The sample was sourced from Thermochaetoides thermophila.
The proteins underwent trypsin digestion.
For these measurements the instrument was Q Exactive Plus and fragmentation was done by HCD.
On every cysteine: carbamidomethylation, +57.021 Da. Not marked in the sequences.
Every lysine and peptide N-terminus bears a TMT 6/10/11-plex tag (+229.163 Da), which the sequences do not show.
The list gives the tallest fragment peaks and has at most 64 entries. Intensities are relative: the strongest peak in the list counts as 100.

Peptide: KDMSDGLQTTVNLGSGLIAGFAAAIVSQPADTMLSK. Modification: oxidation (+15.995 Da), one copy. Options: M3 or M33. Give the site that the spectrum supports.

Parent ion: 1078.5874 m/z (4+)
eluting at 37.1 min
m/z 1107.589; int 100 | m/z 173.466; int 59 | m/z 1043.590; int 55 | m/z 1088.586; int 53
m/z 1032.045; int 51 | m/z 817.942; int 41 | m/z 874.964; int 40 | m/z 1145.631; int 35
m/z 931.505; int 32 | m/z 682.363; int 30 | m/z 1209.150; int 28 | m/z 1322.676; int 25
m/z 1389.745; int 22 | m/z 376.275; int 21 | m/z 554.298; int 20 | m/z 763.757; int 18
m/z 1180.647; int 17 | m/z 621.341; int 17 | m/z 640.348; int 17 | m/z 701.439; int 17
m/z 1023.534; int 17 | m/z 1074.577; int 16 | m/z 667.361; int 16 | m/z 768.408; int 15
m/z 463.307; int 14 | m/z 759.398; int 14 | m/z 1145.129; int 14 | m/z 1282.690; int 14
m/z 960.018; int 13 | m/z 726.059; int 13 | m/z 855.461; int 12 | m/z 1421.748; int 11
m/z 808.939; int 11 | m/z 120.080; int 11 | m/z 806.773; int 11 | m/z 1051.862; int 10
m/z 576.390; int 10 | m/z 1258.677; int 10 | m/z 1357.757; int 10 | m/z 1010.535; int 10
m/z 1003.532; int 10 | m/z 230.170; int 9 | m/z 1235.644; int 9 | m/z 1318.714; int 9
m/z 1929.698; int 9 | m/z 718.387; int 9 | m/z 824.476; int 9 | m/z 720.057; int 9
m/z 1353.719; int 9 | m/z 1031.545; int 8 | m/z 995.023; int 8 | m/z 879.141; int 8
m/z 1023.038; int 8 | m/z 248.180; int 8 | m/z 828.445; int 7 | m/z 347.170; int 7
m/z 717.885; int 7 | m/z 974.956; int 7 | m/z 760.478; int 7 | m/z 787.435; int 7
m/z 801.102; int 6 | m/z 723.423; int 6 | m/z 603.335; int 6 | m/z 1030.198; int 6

It is M33, and not M3, that fits b16++ at 1032.045, b17++ at 1088.586 and y8 at 1107.589. Site assignment: M33 (KDMSDGLQTTVNLGSGLIAGFAAAIVSQPADTM[Oxidation]LSK).

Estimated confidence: 99%
Assigned peaks: 1107.589 y8; 1043.590 y8-CH4SO; 1088.586 b17++; 1032.045 b16++; 817.942 b11++; 874.964 b12++; 1145.631 b18++ isotope; 931.505 b13++; 1209.150 b20++; 1322.676 y10; 376.275 y1; 554.298 y8++; 1180.647 b19++; 1023.534 b16-NH3++; 667.361 b8++; 768.408 b10++; 463.307 y2; 759.398 b10-H2O++; 1145.129 b18++; 1282.690 b21++; 960.018 b14++; 1421.748 y11; 808.939 b11-H2O++; 120.080 Imm-F; 576.390 y3; 1258.677 y10-CH4SO; 1357.757 y11-CH4SO; 1010.535 y7; 1003.532 b15++; 230.170 intact tag; 1235.644 y9; 718.387 b9++ isotope; 824.476 y5; 1353.719 b23++; 995.023 b15-NH3++; 1023.038 b16-H2O++; 347.170 int(AGFA); 717.885 b9++; 760.478 y5-CH4SO; 723.423 y4; 603.335 b7++